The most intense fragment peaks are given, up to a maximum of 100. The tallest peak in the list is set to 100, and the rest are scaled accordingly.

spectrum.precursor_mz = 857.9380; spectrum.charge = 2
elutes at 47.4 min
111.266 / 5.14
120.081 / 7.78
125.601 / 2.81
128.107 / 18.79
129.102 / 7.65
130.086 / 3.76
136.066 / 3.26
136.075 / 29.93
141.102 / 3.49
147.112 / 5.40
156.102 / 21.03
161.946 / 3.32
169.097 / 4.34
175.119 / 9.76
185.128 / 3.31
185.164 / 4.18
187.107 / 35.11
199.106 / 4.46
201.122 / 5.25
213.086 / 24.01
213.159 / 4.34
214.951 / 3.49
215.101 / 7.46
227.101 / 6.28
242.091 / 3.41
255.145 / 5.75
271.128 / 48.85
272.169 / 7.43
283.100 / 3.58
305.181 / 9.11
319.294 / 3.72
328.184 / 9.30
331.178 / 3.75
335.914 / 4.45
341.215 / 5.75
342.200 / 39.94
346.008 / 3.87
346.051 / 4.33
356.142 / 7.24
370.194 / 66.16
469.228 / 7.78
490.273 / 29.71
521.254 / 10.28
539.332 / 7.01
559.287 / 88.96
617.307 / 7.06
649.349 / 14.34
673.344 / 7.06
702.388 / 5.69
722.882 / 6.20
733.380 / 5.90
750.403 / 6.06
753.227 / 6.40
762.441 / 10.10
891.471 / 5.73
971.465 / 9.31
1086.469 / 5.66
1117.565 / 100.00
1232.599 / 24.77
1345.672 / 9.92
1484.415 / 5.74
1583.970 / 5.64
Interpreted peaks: y1 147.112 | y3 305.181 | y5 521.254 | y6 649.349 | y7 762.441 | y8 891.471 | y10 1117.565 | y10++ 559.287 | y11 1232.599 | y12 1345.672 | y12++ 673.344 | y13++ 722.882 | b1 156.102 | b2 271.128 | b3 370.194 | y1-H2O 129.102 | y1-NH3 130.086 | y2-NH3 201.122 | a1 128.107 | a3 342.200 | VL-CO internal 185.164 | DV-CO internal 187.107 | PE-CO internal 199.106 | DP internal 213.086 | VL internal 213.159 | DV internal 215.101 | PE internal 227.101 | DVL internal 328.184 | PEE internal 356.142 | PEEL internal 469.228
Likeliest peptide: (ac)-IDVLDPEELKSESAK, probability 99%
Mods: acetylation on the N-terminus
Molecular formula: C74H123N17O29
Precursor mass error: -3.4 ppm
Intensity explained: 74%
Cleavages seen: 11 of 14
Taxon: Homo sapiens
Precursor neutral mass: 1713.861 Da
Order not shown by the fragments: P6-E7, S11-E12, S13-A14

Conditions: Sampled organism(s): Homo sapiens. The proteins had been digested by trypsin. Method used for fragmentation: HCD.